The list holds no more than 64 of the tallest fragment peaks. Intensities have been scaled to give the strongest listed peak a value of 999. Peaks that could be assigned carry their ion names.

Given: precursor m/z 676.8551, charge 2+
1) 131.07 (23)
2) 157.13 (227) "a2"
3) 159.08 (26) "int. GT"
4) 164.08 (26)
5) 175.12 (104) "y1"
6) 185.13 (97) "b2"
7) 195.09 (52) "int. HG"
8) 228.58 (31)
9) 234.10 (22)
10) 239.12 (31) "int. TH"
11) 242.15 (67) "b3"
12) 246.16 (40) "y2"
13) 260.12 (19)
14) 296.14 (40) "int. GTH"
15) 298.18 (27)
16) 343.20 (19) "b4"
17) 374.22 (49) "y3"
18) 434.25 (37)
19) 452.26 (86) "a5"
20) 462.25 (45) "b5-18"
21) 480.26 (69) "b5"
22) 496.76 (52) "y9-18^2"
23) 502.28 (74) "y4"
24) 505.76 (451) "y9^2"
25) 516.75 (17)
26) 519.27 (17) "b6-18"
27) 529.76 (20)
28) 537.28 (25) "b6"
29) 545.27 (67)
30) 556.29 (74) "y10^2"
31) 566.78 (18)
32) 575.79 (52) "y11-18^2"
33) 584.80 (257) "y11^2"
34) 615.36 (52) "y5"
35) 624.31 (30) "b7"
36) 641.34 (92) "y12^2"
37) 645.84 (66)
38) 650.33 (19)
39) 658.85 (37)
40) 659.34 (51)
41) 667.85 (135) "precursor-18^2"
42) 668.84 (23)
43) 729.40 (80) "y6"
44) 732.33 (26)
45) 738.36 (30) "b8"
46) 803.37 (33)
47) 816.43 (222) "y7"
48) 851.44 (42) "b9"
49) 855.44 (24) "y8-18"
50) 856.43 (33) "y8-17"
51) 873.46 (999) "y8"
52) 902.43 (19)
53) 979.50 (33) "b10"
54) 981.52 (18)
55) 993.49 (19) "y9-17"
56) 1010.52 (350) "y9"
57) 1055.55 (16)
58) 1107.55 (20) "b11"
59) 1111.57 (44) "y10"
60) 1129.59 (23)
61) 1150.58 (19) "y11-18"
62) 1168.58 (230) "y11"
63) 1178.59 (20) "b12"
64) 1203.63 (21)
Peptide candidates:
- AIGTHGSNIQQAR [secure, 99%]
Mods: none; Monoisotopic mass: 1351.6957 Da; Mass error: -0.0 ppm; Share of listed intensity explained: 87%; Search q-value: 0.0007; Species: Homo sapiens; Neutral mass: 1351.696 Da; Cleavage: one end was not made by the enzyme

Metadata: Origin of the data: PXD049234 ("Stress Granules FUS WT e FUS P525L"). The biological material was derived from Homo sapiens. Sample conditions: material: stress granule immunoprecipitate; genotype: FUS wild type; treatment: anti-GFP pull-down (GFP-G3BP1); stress: sodium arsenite 0.5 mM. The proteins underwent trypsin digestion. The instrument was Orbitrap Exploris 480, and the fragmentation method was HCD.